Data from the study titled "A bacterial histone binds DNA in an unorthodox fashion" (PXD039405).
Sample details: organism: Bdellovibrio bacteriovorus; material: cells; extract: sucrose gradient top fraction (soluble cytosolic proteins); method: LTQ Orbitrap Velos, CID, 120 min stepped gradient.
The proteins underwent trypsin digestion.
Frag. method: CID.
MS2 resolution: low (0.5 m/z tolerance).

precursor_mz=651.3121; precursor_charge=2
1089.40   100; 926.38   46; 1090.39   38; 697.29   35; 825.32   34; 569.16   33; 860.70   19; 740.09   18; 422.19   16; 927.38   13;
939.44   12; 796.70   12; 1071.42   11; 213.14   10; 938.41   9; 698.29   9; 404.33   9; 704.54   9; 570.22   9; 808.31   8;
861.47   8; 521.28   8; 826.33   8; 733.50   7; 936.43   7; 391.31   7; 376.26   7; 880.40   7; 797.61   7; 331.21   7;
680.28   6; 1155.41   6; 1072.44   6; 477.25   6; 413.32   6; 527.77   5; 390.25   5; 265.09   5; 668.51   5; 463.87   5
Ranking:
1. IVYTQQFC[Carbamidomethyl]DK [confident, 99%]
Modifications: carbamidomethylation on C8
Formula: C58H88N14O18S
Explained intensity: 74%
Backbone bonds with an ion: 7 of 9
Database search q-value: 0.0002
From protein: Activator of Hsp90 ATPase homologue 1/2-like C-terminal domain-containing protein (B9G79_01250, A0A1Z3N489)
Protein positions: 232-241
Species: Bdellovibrio bacteriovorus
Precursor neutral mass: 1300.610 Da
Order not fixed by the main ion series: I1-V2, C8-D9
Interpreted peaks: {"1089.40": "y8", "926.38": "y7", "1090.39": "y8 isotope", "697.29": "y5", "825.32": "y6", "569.16": "y4", "422.19": "y3", "927.38": "y7 isotope", "1071.42": "y8-18", "213.14": "b2", "698.29": "y5 isotope", "404.33": "y6-18^2+", "570.22": "y4 isotope", "808.31": "y6-17", "826.33": "y6 isotope", "733.50": "b6", "376.26": "b3", "880.40": "b7", "680.28": "y5-17", "1155.41": "b9", "477.25": "b4", "413.32": "y6^2+", "463.87": "y7^2+"}